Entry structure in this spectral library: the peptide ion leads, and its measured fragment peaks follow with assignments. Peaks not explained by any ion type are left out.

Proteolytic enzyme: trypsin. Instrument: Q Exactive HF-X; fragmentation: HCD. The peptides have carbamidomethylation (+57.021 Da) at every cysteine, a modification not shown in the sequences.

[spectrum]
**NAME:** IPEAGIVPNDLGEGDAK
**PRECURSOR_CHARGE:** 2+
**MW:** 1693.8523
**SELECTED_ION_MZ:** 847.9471
1. {129.104, 11} [y1-H2O]
2. {130.088, 4} [y1-NH3]
3. {147.115, 14} [y1]
4. {183.152, 10} [a2]
5. {199.110, 4} [internal-PE-CO]
6. {211.147, 15} [b2]
7. {212.105, 6} [internal-PN]
8. {218.153, 13} [y2]
9. {227.106, 20} [internal-PE]
10. {242.154, 4} [internal-AGI]
11. {298.144, 24} [internal-PEA]
12. {340.191, 13} [b3]
13. {341.226, 5} [internal-AGIV]
14. {355.166, 13} [internal-PEAG]
15. {383.235, 4} [a4]
16. {390.203, 7} [y4]
17. {411.229, 8} [b4]
18. {440.259, 16} [a5]
19. {468.251, 38} [b5]
20. {553.343, 17} [a6]
21. {567.322, 30} [internal-PEAGIV]
22. {576.270, 9} [y6]
23. {581.338, 26} [b6]
24. {652.413, 7} [a7]
25. {680.408, 22} [b7]
26. {689.357, 13} [y7]
27. {791.403, 28} [y16++]
28. {838.941, 5} [parent-H2O++]
29. {1015.483, 100} [y10]
30. {1114.553, 37} [y11]
31. {1227.638, 6} [y12]
32. {1284.662, 15} [y13]
33. {1355.696, 11} [y14]
34. {1484.746, 7} [y15]
Conf.: 0.99

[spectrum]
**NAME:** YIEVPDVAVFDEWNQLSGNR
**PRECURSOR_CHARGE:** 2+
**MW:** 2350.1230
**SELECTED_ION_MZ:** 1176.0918
1. {136.077, 18} [immonium Y]
2. {249.163, 56} [a2]
3. {277.158, 59} [b2]
4. {346.188, 8} [y3]
5. {406.203, 100} [b3]
6. {433.221, 18} [y4]
7. {477.277, 12} [a4]
8. {505.272, 19} [b4]
9. {546.312, 7} [y5]
10. {788.409, 11} [y7]
11. {923.952, 12} [y16++]
12. {974.493, 13} [y8]
13. {1103.534, 10} [y9]
14. {1218.566, 14} [y10]
15. {1365.636, 29} [y11]
16. {1464.706, 13} [y12]
17. {1535.746, 17} [y13]
18. {1846.912, 28} [y16]
Conf.: 0.90

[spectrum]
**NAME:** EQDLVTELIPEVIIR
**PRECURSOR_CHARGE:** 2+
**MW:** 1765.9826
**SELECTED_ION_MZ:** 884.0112
1. {102.057, 6} [a1]
2. {175.122, 9} [y1]
3. {229.122, 9} [internal-DL]
4. {240.101, 15} [b2-H2O]
5. {244.096, 7} [internal-QD]
6. {258.112, 11} [b2]
7. {328.192, 7} [internal-DLV]
8. {355.130, 47} [b3-H2O]
9. {357.183, 6} [internal-QDL]
10. {373.140, 22} [b3]
11. {401.292, 6} [y3]
12. {458.232, 7} [a4]
13. {468.215, 25} [b4-H2O]
14. {486.226, 15} [b4]
15. {500.364, 7} [y4]
16. {557.301, 7} [a5]
17. {567.290, 11} [b5-H2O]
18. {585.300, 8} [b5]
19. {726.461, 100} [y6]
20. {797.371, 5} [b7-H2O]
21. {839.547, 34} [y7]
22. {910.458, 4} [b8-H2O]
23. {928.476, 5} [b8]
24. {952.639, 28} [y8]
25. {1081.676, 24} [y9]
26. {1182.724, 100} [y10]
27. {1281.794, 31} [y11]
28. {1509.908, 9} [y13]
Conf.: 0.99

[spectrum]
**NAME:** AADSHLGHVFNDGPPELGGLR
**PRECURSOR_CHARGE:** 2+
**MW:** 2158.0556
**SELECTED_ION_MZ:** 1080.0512
1. {110.073, 4} [immonium H]
2. {175.121, 15} [y1]
3. {225.102, 3} [internal-SH]
4. {288.207, 2} [y2]
5. {338.186, 2} [internal-SHL]
6. {340.128, 2} [internal-DSH]
7. {345.228, 4} [y3]
8. {402.251, 12} [y4]
9. {454.210, 16} [a5]
10. {464.195, 7} [b5-H2O]
11. {482.206, 25} [b5]
12. {515.337, 18} [y5]
13. {567.297, 13} [a6]
14. {577.285, 4} [b6-H2O]
15. {595.292, 39} [b6]
16. {634.300, 2} [b7-H2O]
17. {652.314, 19} [b7]
18. {741.431, 3} [y7]
19. {761.378, 10} [a8]
20. {789.375, 27} [b8]
21. {838.489, 14} [y8]
22. {860.451, 7} [a9]
23. {870.425, 3} [b9-H2O]
24. {888.445, 29} [b9]
25. {895.511, 100} [y9]
26. {907.979, 9} [y17++]
27. {942.990, 4} [y18-NH3++]
28. {951.501, 31} [y18++]
29. {1009.013, 5} [y19++]
30. {1010.537, 8} [y10]
31. {1035.513, 8} [b10]
32. {1071.047, 19} [parent-H2O++]
33. {1071.542, 44} [parent-NH3++]
34. {1124.583, 13} [y11]
35. {1149.554, 4} [b11]
36. {1247.563, 3} [b12-NH3]
37. {1264.587, 41} [b12]
38. {1271.655, 31} [y12]
39. {1321.610, 6} [b13]
40. {1370.719, 15} [y13]
41. {1507.785, 12} [y14]
42. {1547.767, 2} [y15-NH3]
43. {1564.809, 28} [y15]
44. {1644.752, 4} [b16]
45. {1677.890, 9} [y16]
Conf.: 0.99